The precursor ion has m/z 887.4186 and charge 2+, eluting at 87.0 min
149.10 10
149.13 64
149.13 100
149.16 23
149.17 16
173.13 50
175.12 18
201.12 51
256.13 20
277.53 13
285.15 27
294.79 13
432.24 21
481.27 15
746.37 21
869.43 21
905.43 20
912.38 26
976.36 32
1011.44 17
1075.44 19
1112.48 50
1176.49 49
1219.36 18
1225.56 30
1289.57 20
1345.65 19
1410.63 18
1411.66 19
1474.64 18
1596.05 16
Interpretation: TVVGQITVDMM(+15.99)YGGMR
Confidence: 45%
Runners-up: TVVGQITVDM(+15.99)MYGGMR (45%); TVVGQITVDMMYGGM(+15.99)R (10%)
Organism: Homo sapiens
Assignments (top candidate): 201.12: b2, 173.13: a2, 1112.48: y10-64, 1176.49: y10, 976.36: y8, 1225.56: y11-64, 285.15: internal VGQ, 1289.57: y11, 1411.66: b13, 1075.44: y9, 175.12: y1, 1474.64: y13, 1011.44: y9-64

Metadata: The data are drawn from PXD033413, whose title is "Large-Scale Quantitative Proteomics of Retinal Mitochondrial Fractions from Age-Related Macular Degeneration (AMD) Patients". The material is from Homo sapiens. Experimental condition: material: retinal pigment epithelium, organelle-enriched fraction; clinical group: no AMD (Minnesota Grading System stage 1). Proteins were digested with trypsin. What were the spectra measured on? Orbitrap Fusion Lumos.